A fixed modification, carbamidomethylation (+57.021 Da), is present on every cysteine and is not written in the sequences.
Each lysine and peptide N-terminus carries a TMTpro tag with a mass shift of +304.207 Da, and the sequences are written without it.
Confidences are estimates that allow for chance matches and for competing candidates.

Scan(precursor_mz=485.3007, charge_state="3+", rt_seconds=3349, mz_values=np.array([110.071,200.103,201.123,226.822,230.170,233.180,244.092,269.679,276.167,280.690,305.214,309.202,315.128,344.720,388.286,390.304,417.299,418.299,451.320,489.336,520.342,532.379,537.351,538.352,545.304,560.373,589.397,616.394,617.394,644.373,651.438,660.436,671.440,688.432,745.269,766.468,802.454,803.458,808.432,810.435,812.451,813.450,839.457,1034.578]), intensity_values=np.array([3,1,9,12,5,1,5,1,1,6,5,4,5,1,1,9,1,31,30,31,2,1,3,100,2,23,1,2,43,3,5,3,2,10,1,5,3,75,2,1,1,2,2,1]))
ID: IAAGADISK
Confidence: almost certain
Other contenders: -
Mods: only the fixed ones
Chemical formula: C52[13C]14H114N12[15N]4O19
Error: +0.4 ppm
Cleavages seen: 8 of 8
Precursor neutral mass: 1452.880 Da
Order not shown by the fragments: none
Peak identities: internal-AAG 200.103 | internal-IS 201.123 | internal-GAD 244.092 | y2(2+) 269.679 | whole tag 305.214 | internal-AGAD 315.128 | a1 390.304 | b1 418.299 | y1 451.320 | b2 489.336 | y2-H2O 520.342 | a3 532.379 | y2 538.352 | b3 560.373 | a4 589.397 | b4 617.394 | y3 651.438 | a5 660.436 | b5 688.432 | y4 766.468 | b6 803.458

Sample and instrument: The peptides come from proteins digested with trypsin. Spectra from Orbitrap Fusion Lumos.